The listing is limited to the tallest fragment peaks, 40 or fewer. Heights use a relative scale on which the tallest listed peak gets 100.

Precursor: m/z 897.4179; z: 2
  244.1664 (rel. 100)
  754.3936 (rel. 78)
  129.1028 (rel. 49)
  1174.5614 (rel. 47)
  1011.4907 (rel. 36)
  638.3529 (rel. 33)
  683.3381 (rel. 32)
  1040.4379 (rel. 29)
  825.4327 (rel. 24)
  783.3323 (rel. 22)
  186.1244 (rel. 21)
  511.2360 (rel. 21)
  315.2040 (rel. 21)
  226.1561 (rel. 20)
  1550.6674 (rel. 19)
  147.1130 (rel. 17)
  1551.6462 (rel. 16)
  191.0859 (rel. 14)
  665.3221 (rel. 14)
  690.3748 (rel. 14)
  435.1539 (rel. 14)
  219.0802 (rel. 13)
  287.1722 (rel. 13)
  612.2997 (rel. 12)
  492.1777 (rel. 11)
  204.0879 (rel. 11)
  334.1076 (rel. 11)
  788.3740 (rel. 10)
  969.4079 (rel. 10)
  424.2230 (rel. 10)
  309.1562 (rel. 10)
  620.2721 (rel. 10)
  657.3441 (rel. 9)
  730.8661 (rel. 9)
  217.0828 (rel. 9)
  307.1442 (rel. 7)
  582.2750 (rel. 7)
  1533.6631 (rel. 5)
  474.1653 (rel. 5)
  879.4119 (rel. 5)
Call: SMDTGKYGEAPPNMAPK
Chance of being right: 99%
Not ruled out: nothing close
Modifications: none | Monoisotopic mass: 1792.8124 Da | Precursor error: +4.9 ppm | Matched intensity: 80% | Protein: Cysteine and glycine-rich protein (muscle Lim 1.2, I2G9D7) | Peptide ends: one end was not made by the enzyme
Peak assignments: y2 at 244.17 | y7 at 754.39 | y1-H2O at 129.10 | y11 at 1174.56 | y10 at 1011.49 | b10 at 1040.44 | y8 at 825.43 | b7 at 783.33 | internal-GK at 186.12 | internal-PPNMA at 511.24 | y3 at 315.20 | y2-H2O at 226.16 | b15 at 1550.67 | y1 at 147.11 | a2 at 191.09 | b4 at 435.15 | b2 at 219.08 | internal-TGK at 287.17 | b5 at 492.18 | b3 at 334.11 | y15++ at 788.37 | b9 at 969.41 | internal-PPN at 309.16 | b6 at 620.27 | y6 at 657.34 | y14++ at 730.87 | internal-DT at 217.08 | b5-H2O at 474.17

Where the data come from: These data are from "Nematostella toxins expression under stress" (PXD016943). The sample comes from Nematostella vectensis. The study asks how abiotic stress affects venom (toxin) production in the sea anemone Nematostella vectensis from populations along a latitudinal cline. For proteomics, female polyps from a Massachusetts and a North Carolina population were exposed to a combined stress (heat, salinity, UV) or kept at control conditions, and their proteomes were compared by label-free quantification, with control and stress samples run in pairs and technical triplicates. Sample conditions: material: whole polyps (3 females pooled); strain: North Carolina population; treatment: control (20 °C, normal conditions). The peptides result from digestion with trypsin. Instrument: Q Exactive; fragmentation: HCD.